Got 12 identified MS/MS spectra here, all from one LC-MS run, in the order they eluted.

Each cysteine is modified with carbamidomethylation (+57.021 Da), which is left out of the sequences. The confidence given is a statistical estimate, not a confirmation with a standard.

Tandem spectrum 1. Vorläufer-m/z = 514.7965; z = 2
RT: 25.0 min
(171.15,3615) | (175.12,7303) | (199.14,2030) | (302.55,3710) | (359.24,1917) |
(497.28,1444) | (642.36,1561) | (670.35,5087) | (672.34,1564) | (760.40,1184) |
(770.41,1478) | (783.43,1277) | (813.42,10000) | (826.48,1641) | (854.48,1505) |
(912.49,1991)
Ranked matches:
  VVGREEIAR: 0.95
Modifications: none | Intensity explained: 80% | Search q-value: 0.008 | Protein match: Glycosyltransferase (KK1_028154, A0A151S5H7) | Taxon: Cajanus cajan
Fragment assignments: a2 = 171.15, y1 = 175.12, b2 = 199.14, y3 = 359.24, a6 = 642.36, b6 = 670.35, b7 = 783.43, y7-NH3 = 813.42, a8 = 826.48, b8 = 854.48, y8-NH3 = 912.49

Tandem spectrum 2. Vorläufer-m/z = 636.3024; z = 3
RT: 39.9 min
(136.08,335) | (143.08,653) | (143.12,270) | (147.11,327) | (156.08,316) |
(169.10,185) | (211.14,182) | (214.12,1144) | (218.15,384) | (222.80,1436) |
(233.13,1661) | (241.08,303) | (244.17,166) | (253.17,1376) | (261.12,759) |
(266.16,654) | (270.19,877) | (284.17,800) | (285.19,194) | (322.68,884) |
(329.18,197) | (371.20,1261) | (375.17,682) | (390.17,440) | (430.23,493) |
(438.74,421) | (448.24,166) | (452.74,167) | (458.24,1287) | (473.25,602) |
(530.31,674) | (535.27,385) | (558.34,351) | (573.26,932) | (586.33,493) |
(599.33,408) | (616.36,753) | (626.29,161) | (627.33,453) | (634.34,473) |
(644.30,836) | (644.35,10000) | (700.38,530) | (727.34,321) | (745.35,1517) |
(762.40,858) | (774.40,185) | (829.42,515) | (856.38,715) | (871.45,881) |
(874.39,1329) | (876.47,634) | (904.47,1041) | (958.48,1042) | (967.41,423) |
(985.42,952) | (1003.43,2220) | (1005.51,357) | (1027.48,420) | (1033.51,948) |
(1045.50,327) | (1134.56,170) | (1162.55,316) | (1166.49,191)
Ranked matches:
  LRPYNPYEETADSSHK: 0.99
Modifications: none | Intensity explained: 71% | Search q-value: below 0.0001 | Protein match: Pathogen-related protein (KK1_046120, A0A151QS45) | Taxon: Cajanus cajan
Fragment assignments: imm(Y) = 136.08, y1 = 147.11, PY-CO internal = 233.13, b2-NH3 = 253.17, PY internal = 261.12, y2-H2O = 266.16, b2 = 270.19, y2 = 284.17, b5++ = 322.68, y3 = 371.20, PYN internal = 375.17, PYE internal = 390.17, b7++ = 452.74, y4 = 458.24, b4 = 530.31, y5 = 573.26, a5 = 616.36, y6-H2O = 626.29, b5-NH3 = 627.33, y6 = 644.30, b5 = 644.35, y7-H2O = 727.34, y7 = 745.35, y8-H2O = 856.38, y8 = 874.39, a7 = 876.47, b7 = 904.47, y9-H2O = 985.42, y9 = 1003.43, a8 = 1005.51, b8 = 1033.51, a9 = 1134.56, b9 = 1162.55, y10 = 1166.49

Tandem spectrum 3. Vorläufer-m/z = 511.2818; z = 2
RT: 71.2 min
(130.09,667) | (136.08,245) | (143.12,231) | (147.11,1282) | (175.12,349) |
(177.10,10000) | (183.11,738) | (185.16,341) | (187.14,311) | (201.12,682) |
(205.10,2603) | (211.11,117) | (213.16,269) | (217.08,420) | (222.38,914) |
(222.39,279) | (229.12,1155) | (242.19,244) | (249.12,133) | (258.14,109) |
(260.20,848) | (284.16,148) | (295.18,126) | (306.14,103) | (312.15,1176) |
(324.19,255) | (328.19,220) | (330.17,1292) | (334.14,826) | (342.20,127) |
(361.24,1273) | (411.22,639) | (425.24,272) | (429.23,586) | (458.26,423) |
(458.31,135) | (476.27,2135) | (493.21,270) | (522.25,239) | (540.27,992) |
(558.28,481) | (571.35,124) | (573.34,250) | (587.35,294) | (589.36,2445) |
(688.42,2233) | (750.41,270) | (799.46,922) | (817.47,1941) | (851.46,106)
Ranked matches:
  GFEVIDTIK: 0.99
Modifications: none | Intensity explained: 82% | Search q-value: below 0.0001
Fragment assignments: y1-NH3 = 130.09, y1 = 147.11, a2 = 177.10, VI-CO internal = 185.16, EV-CO internal = 201.12, b2 = 205.10, EV-H2O internal = 211.11, VI internal = 213.16, DT internal = 217.08, EV internal = 229.12, y2-H2O = 242.19, y2 = 260.20, y5++ = 295.18, a3 = 306.14, IDT-H2O internal = 312.15, EVI-H2O internal = 324.19, VID internal = 328.19, IDT internal = 330.17, b3 = 334.14, EVI internal = 342.20, y3 = 361.24, VIDT internal = 429.23, y4-H2O = 458.26, y4 = 476.27, y5-H2O = 571.35, y5 = 589.36, y6 = 688.42, y7-H2O = 799.46, y7 = 817.47

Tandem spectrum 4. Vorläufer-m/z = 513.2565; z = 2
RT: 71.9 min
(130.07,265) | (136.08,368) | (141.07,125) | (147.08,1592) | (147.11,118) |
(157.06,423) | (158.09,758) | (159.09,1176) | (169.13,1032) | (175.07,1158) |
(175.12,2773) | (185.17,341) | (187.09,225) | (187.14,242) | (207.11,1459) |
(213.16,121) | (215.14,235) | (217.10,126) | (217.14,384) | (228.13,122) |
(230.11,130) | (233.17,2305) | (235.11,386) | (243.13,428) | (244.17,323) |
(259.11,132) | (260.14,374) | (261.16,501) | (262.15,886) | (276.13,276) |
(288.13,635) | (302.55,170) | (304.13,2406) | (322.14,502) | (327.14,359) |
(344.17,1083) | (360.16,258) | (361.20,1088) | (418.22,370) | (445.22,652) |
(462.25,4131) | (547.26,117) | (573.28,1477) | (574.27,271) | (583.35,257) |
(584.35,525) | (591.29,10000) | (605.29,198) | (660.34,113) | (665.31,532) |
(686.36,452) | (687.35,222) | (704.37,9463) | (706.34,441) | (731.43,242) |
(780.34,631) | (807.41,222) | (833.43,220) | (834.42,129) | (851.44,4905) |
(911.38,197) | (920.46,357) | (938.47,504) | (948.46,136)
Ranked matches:
  SSFLETWR: 0.99
Modifications: none | Intensity explained: 85% | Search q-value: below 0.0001 | Protein match: AP-1 complex subunit beta-1 (KK1_025384, A0A151SCZ4) | Taxon: Cajanus cajan
Fragment assignments: a2 = 147.08, b2-H2O = 157.06, y1-NH3 = 158.09, imm(W) = 159.09, b2 = 175.07, y1 = 175.12, SF-CO internal = 207.11, LE-CO internal = 215.14, SF-H2O internal = 217.10, FL-CO internal = 233.17, SF internal = 235.11, LE internal = 243.13, TW-CO internal = 260.14, FL internal = 261.16, TW internal = 288.13, b3-H2O = 304.13, b3 = 322.14, y2-NH3 = 344.17, y2 = 361.20, y3-NH3 = 445.22, y3 = 462.25, y4-H2O = 573.28, y4 = 591.29, b6 = 665.31, y5-H2O = 686.36, y5-NH3 = 687.35, y5 = 704.37, y6-H2O = 833.43, y6-NH3 = 834.42, y6 = 851.44, y7-H2O = 920.46, y7 = 938.47

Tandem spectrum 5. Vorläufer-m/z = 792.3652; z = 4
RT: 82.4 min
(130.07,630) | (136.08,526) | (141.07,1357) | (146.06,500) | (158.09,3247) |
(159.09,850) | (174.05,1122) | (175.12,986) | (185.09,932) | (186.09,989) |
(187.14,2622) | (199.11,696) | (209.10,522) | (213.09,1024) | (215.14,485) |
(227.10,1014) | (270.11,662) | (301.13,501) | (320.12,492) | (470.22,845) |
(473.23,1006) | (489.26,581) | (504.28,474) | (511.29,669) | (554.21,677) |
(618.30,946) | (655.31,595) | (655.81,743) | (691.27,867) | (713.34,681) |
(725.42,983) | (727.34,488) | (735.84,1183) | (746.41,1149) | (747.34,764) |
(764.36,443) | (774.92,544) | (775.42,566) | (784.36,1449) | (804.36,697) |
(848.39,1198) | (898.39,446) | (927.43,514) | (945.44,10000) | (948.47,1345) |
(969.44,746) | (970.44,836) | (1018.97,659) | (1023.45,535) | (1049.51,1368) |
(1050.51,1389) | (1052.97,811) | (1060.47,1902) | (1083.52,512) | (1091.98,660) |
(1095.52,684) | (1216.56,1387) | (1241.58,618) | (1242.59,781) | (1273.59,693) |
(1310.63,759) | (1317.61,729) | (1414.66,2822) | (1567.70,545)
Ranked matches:
  NAPDGSFFLLHACAHNPTGVDPTEEQWR: 0.90
Modifications: only the fixed ones | Intensity explained: 50% | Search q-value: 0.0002 | Protein match: Aspartate aminotransferase (KK1_024105, A0A151TL27) | Taxon: Cajanus cajan
Fragment assignments: a2 = 158.09, imm(W) = 159.09, y1 = 175.12, PD-CO internal = 185.09, b2 = 186.09, PT internal = 199.11, HA internal = 209.10, PD internal = 213.09, PDG internal = 270.11, PTGVD internal = 470.22, y7++ = 473.23, y3 = 489.26, y4 = 618.30, y5 = 747.34, y6 = 848.39, y7-H2O = 927.43, y7 = 945.44, y18++ = 1052.97, y8 = 1060.47, y10 = 1216.56, y11 = 1317.61, y12 = 1414.66

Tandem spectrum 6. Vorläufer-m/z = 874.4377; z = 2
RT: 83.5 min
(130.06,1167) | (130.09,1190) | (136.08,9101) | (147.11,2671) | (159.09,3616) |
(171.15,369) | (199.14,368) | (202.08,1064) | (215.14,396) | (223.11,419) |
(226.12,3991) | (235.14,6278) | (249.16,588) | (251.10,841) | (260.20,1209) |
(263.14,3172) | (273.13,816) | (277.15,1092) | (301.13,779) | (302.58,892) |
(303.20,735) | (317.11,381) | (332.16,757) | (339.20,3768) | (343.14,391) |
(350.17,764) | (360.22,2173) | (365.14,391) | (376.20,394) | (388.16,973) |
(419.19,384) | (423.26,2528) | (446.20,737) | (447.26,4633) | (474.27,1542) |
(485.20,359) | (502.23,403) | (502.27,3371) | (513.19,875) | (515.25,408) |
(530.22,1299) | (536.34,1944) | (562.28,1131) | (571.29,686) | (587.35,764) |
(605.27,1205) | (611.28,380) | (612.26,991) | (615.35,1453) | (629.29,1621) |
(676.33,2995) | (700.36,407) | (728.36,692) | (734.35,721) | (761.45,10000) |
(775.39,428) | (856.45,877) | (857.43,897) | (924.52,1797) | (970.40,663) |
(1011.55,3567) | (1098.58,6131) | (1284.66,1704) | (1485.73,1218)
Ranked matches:
  VYSNWSSYPQLYIK: 0.99
Modifications: none | Intensity explained: 72% | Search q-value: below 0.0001 | Protein match: Monothiol glutaredoxin-S17 (KK1_020497, A0A151UAB6) | Taxon: Cajanus cajan
Fragment assignments: y1-NH3 = 130.09, imm(Y) = 136.08, y1 = 147.11, imm(W) = 159.09, SN internal = 202.08, YS-CO internal = 223.11, PQ internal = 226.12, a2 = 235.14, LY-CO internal = 249.16, YS internal = 251.10, y2 = 260.20, b2 = 263.14, NW-CO internal = 273.13, LY internal = 277.15, NW internal = 301.13, b3-H2O = 332.16, PQL internal = 339.20, b3 = 350.17, YSN internal = 365.14, SNW internal = 388.16, y3 = 423.26, b4-H2O = 446.20, YPQL internal = 502.27, y4 = 536.34, PQLYI internal = 615.35, y6 = 761.45, y7 = 924.52, b8-NH3 = 970.40, y8 = 1011.55, y9 = 1098.58, y10 = 1284.66, y12 = 1485.73

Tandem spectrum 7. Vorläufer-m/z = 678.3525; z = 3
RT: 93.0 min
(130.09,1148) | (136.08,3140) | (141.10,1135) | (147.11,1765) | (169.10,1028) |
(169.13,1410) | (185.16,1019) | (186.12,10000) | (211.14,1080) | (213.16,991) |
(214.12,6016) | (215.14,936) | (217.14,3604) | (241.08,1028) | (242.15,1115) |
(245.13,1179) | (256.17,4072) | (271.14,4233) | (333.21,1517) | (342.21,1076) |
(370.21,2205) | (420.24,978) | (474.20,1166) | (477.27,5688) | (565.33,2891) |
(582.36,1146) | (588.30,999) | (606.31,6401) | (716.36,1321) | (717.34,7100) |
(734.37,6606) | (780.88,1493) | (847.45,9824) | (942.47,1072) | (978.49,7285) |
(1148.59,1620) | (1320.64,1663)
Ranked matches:
  NVGVVLMGDGLMIQEGSSVK: 0.99
Modifications: none | Intensity explained: 88% | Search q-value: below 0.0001
Fragment assignments: y1-NH3 = 130.09, y1 = 147.11, VL-CO internal = 185.16, a2 = 186.12, VL internal = 213.16, b2 = 214.12, LM-CO internal = 217.14, IQ internal = 242.15, LM internal = 245.13, VGV internal = 256.17, b3 = 271.14, y3 = 333.21, a4 = 342.21, b4 = 370.21, y4 = 420.24, y5 = 477.27, b6-NH3 = 565.33, b6 = 582.36, y6-H2O = 588.30, y6 = 606.31, y7-H2O = 716.36, y7-NH3 = 717.34, y7 = 734.37, y8 = 847.45, b10 = 942.47, y9 = 978.49, y11 = 1148.59, y13 = 1320.64

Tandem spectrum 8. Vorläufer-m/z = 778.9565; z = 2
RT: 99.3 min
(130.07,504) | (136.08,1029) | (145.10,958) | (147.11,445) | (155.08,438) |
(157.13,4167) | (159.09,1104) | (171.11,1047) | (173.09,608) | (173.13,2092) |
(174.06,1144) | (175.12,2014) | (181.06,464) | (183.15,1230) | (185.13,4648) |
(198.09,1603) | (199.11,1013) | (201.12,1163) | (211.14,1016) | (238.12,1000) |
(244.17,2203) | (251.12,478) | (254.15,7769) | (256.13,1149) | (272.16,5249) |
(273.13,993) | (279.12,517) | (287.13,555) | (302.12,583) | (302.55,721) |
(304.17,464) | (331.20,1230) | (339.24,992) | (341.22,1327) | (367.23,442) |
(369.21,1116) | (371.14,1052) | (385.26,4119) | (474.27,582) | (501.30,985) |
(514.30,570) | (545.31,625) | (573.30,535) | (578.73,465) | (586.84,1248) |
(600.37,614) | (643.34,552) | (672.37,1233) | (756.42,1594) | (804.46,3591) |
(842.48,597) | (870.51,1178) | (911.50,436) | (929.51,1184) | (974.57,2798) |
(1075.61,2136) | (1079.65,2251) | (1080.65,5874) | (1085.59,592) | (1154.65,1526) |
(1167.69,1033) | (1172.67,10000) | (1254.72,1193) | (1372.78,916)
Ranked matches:
  ALSLPTGIGFVVASPK: 0.99
Modifications: none | Intensity explained: 60% | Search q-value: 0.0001 | Protein match: alanine--glyoxylate transaminase (KK1_023265, A0A151T1I8) | Taxon: Cajanus cajan
Fragment assignments: y1 = 147.11, a2 = 157.13, GI internal = 171.11, LS-CO internal = 173.13, LP-CO internal = 183.15, b2 = 185.13, PT internal = 199.11, LS internal = 201.12, LP internal = 211.14, PTG-H2O internal = 238.12, y2 = 244.17, b3-H2O = 254.15, PTG internal = 256.13, b3 = 272.16, GFV internal = 304.17, y3 = 331.20, b4-H2O = 367.23, LPTG internal = 369.21, y5 = 501.30, PTGIGF internal = 573.30, y12++ = 586.84, y6 = 600.37, y8 = 804.46, y10 = 974.57, y11 = 1075.61, y12-H2O = 1154.65, y12 = 1172.67, y14 = 1372.78

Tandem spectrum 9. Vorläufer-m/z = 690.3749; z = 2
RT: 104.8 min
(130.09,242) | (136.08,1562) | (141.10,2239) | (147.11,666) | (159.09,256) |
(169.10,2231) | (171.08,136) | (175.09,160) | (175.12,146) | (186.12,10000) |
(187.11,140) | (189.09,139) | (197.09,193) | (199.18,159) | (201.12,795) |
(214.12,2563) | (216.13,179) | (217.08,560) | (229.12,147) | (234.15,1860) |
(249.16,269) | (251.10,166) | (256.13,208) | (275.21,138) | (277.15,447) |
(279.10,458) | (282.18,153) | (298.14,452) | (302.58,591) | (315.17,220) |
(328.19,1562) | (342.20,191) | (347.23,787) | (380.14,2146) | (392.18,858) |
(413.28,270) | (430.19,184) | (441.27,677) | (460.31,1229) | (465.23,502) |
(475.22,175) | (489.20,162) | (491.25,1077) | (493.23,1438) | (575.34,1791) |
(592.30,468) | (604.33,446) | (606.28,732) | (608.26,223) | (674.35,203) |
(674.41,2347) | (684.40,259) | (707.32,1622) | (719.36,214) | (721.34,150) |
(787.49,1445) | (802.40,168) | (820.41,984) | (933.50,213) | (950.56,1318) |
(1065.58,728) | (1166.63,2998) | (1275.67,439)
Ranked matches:
  NVTDYIVDIISK: 0.99
Modifications: none | Intensity explained: 75% | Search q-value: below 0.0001 | Protein match: Pyrophosphate--fructose 6-phosphate 1-phosphotransferase subunit beta (PFP-BETA, A0A151SU15) | Taxon: Cajanus cajan
Fragment assignments: y1-NH3 = 130.09, imm(Y) = 136.08, y1 = 147.11, a2 = 186.12, TD-CO internal = 189.09, b2-NH3 = 197.09, VT internal = 201.12, b2 = 214.12, y2-H2O = 216.13, TD internal = 217.08, DI internal = 229.12, y2 = 234.15, YI-CO internal = 249.16, DY-CO internal = 251.10, YI internal = 277.15, DY internal = 279.10, b3-NH3 = 298.14, b3 = 315.17, IVD internal = 328.19, DII internal = 342.20, y3 = 347.23, TDY internal = 380.14, DYI internal = 392.18, b4 = 430.19, IVDI internal = 441.27, y4 = 460.31, DYIV internal = 491.25, TDYI internal = 493.23, y5 = 575.34, y6 = 674.41, y7 = 787.49, y8 = 950.56, y9 = 1065.58, y10 = 1166.63

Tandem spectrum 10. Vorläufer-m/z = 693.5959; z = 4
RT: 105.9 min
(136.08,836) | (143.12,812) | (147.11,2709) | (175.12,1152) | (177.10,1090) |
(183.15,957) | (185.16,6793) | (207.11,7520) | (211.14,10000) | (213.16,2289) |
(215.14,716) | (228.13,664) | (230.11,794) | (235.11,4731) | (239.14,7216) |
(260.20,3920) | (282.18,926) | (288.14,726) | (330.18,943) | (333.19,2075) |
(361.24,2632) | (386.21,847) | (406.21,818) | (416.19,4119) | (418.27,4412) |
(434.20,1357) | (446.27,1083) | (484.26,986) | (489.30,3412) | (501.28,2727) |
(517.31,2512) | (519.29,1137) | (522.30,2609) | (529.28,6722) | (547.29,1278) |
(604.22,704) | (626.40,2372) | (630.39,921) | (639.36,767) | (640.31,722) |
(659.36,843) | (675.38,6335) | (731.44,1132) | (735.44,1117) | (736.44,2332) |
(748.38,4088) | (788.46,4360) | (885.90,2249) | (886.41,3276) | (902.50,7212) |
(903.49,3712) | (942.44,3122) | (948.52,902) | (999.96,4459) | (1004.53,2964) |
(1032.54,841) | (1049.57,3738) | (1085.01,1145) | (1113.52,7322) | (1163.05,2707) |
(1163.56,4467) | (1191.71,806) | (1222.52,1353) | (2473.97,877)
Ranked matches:
  IVSFVGGIDLCDGRYDTPFHSLFR: 0.99
Modifications: only the fixed ones | Intensity explained: 31% | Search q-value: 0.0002 | Protein match: Phospholipase D (KK1_003054, A0A151SPP5) | Taxon: Cajanus cajan
Fragment assignments: imm(Y) = 136.08, y1 = 175.12, a2 = 185.16, b2 = 213.16, GGI internal = 228.13, b3-H2O = 282.18, y5++ = 330.18, y4 = 522.30, y5 = 659.36, y12++ = 748.38, y14++ = 885.90, y14++ iso1 = 886.41, y15++ = 942.44, y16++ = 999.96, y8 = 1004.53, y18++ = 1085.01, y19++ = 1113.52, y20++ = 1163.05, y20++ iso1 = 1163.56

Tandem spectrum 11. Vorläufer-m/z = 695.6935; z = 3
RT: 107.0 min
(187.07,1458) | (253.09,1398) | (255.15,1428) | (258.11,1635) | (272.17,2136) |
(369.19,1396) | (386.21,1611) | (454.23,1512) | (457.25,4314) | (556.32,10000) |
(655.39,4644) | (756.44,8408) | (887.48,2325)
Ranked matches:
  AGELTAAELDNLMTVVANPR: 0.90
Modifications: none | Intensity explained: 97% | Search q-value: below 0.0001 | Protein match: 40S ribosomal protein S18 (KK1_036180, A0A151RIJ1) | Taxon: Cajanus cajan
Fragment assignments: GE internal = 187.07, y2-NH3 = 255.15, b3 = 258.11, y2 = 272.17, y3-NH3 = 369.19, y3 = 386.21, b5-H2O = 454.23, y4 = 457.25, y5 = 556.32, y6 = 655.39, y7 = 756.44, y8 = 887.48

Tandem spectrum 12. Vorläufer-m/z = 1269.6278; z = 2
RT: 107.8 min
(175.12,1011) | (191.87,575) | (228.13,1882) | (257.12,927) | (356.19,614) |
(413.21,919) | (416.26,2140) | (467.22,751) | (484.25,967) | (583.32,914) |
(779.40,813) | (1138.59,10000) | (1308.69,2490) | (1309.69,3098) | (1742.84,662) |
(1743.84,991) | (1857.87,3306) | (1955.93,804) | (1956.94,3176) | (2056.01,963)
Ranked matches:
  NLNAAVVDCCIGIPVYFTDLQR: 0.90
Modifications: only the fixed ones | Intensity explained: 74% | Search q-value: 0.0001 | Protein match: 97 kDa heat shock protein (KK1_031484, A0A151RWH6) | Taxon: Cajanus cajan
Fragment assignments: y1 = 175.12, b2 = 228.13, NAA internal = 257.12, NAAV internal = 356.19, b4 = 413.21, y3 = 416.26, b5-NH3 = 467.22, b5 = 484.25, b6 = 583.32, y6 = 779.40, y9 = 1138.59, y11 = 1308.69, y11 iso1 = 1309.69, y16 = 1955.93

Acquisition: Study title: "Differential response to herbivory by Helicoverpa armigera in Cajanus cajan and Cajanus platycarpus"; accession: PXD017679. The sample under study is from Cajanus cajan. The digestion used trypsin. Note that the instrument was Q Exactive HF.